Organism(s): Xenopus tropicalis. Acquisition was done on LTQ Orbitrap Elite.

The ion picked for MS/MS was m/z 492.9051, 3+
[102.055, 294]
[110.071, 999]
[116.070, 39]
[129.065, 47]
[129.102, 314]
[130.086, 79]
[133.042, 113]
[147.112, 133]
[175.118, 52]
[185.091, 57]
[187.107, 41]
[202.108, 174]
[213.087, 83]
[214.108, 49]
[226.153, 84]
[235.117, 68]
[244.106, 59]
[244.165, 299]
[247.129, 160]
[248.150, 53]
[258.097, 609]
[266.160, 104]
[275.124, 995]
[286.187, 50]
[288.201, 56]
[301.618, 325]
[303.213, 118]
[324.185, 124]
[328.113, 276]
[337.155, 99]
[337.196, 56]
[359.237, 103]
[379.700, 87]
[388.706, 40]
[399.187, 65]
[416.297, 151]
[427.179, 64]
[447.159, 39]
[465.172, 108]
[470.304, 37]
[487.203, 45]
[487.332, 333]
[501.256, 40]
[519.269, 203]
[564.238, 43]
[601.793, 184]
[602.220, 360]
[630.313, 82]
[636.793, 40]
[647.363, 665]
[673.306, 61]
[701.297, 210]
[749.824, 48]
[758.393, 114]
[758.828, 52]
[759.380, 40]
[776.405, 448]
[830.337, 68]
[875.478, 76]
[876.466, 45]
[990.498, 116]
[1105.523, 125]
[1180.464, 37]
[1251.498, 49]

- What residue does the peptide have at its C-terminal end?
  K, that is, lysine.

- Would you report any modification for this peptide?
  Yes, as follows: carbamidomethylation on C8.

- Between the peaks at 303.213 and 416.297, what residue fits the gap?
  The gap is 113.084, which matches leucine or isoleucine (L/I), residue mass 113.084.

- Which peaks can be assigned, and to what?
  {"110.071": "imm H", "275.124": "b2+", "647.363": "y5+", "776.405": "y6+", "487.332": "y4+", "301.618": "b5++", "129.102": "y1-H2O+", "102.055": "imm E", "328.113": "int(PDD)", "701.297": "b6+", "601.793": "y10++", "247.129": "a2+", "416.297": "y3+", "147.112": "y1+", "1105.523": "y9+", "324.185": "y5++", "303.213": "y2+", "990.498": "y8+", "758.393": "y6-H2O+", "133.042": "imm C(cam)", "465.172": "int(HPDD)", "379.700": "y6-H2O++", "213.087": "int(PD)", "130.086": "y1-NH3+", "875.478": "y7+", "830.337": "b7+", "235.117": "int(HP)", "427.179": "int(PDDV)", "673.306": "a6+", "244.106": "b4++", "185.091": "int(PD-CO)", "286.187": "y2-NH3+", "487.203": "b4+", "759.380": "y6-NH3+", "388.706": "y6++", "501.256": "int(C(+57.02)ALR)", "470.304": "y4-NH3+"}

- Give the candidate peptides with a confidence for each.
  {"HHPDDVEC(+57.02)ALRK": "confident, 99%"}

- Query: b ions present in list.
  b2, b4, b5, b6 and b7.

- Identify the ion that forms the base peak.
  At m/z 110.071: imm H, corresponding to the immonium ion of histidine.